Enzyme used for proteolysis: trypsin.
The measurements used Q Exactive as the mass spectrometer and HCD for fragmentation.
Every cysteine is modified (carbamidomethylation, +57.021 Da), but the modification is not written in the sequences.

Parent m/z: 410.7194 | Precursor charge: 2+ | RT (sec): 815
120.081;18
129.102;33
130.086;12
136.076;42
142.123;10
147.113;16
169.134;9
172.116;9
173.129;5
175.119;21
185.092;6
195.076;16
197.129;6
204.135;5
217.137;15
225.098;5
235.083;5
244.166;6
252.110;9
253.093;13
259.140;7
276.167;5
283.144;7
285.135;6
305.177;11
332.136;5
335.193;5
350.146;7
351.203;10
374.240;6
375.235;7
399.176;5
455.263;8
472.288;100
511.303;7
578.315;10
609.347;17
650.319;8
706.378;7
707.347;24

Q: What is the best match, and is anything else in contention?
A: IGGNQFGK
ID confidence: firm, 99%

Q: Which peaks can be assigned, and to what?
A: y1-H2O (129.102); y7 (707.347); F immonium (120.081); y1 (147.113); y1-NH3 (130.086); y3 (351.203); y2 (204.135)